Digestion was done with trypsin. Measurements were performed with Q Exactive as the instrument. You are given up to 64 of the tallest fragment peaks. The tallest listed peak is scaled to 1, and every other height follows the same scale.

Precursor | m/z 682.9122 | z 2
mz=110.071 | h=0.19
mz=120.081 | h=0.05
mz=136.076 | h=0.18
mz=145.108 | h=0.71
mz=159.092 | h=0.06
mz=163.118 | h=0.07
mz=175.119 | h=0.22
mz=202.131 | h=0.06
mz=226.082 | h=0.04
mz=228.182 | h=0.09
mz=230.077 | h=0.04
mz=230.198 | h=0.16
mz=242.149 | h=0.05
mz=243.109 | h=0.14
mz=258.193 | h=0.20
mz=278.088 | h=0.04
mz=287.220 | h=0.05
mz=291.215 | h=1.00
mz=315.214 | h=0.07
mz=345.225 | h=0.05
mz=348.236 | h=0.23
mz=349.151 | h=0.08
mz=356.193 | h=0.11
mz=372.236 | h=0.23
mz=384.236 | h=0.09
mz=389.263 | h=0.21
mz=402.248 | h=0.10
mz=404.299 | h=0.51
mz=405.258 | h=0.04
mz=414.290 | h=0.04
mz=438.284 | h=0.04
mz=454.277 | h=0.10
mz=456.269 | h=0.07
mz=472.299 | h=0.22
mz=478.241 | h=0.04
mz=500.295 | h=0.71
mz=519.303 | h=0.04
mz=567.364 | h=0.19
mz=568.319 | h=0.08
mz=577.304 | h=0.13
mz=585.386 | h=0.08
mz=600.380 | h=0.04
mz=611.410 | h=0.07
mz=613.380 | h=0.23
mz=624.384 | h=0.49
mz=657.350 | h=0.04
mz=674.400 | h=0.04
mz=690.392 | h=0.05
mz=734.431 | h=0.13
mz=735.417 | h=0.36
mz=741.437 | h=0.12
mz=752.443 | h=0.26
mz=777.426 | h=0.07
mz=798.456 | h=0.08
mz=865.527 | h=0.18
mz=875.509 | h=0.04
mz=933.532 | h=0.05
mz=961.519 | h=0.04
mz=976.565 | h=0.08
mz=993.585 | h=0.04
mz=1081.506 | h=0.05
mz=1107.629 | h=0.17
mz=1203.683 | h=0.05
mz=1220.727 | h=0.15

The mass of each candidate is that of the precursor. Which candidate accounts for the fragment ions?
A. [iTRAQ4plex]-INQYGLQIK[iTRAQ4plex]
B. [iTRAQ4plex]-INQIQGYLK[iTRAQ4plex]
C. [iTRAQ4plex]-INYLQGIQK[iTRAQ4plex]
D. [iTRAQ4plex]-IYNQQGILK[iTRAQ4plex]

It's B: [iTRAQ4plex]-INQIQGYLK[iTRAQ4plex]. Count of matched b and y ions: 9 for A, 15 for B, 5 for C and 5 for D.

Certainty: confident, 99%
Peaks accounted for:
Y immonium	136.076
tag ion	145.108
a1	230.198
internal QI	242.149
internal NQ	243.109
b1	258.193
y1	291.215
internal QGY	349.151
internal NQI	356.193
b2	372.236
y2	404.299
a3	472.299
b3	500.295
y3	567.364
a4	585.386
b4	613.380
y4	624.384
prec-NH3 2+	674.400
y5-NH3	735.417
b5	741.437
y5	752.443
b6	798.456
y6	865.527
a7	933.532
b7	961.519
y7-NH3	976.565
y7	993.585
y8	1107.629